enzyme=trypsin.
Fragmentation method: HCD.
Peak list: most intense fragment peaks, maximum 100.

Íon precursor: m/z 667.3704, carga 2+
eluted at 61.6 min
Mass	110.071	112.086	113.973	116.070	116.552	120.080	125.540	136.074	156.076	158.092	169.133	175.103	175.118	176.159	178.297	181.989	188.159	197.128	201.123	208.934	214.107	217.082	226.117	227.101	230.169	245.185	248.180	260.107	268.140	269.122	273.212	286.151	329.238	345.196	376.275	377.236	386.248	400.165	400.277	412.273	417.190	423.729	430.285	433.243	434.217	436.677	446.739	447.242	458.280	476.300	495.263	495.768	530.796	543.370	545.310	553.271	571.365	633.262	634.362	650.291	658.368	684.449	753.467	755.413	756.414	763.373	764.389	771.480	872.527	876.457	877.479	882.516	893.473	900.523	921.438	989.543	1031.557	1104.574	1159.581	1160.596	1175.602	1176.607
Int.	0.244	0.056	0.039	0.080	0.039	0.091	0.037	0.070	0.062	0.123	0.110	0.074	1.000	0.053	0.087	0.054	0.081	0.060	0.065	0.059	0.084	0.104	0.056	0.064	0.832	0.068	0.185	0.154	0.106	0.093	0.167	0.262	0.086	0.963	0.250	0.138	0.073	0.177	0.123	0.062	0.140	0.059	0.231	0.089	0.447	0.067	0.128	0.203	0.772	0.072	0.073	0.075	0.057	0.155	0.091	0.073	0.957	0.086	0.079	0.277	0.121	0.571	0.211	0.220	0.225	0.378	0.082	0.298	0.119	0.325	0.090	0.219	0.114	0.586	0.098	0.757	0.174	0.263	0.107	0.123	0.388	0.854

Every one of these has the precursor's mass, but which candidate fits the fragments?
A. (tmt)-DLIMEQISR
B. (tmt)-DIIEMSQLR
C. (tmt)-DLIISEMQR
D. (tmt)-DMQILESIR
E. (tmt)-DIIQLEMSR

(C)
Matching the b and y ions to the spectrum gives 7 for A, 7 for B, 13 for C, 3 for D and 7 for E.

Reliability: 99%
Peak assignments: 112.086 imm(R-NH3), 158.092 y1-NH3, 175.118 y1, 201.123 int IS, 217.082 int SE, 230.169 tag ion, 260.107 int MQ, 286.151 y2-NH3, 345.196 b1, 417.190 y3-NH3, 430.285 a2, 434.217 y3, 458.280 b2, 543.370 a3, 571.365 b3, 633.262 y5-NH3, 650.291 y5, 658.368 p-H2O++, 684.449 b4, 753.467 b5-H2O, 763.373 y6, 771.480 b5, 872.527 a6, 876.457 y7, 882.516 b6-H2O, 900.523 b6, 989.543 y8, 1031.557 b7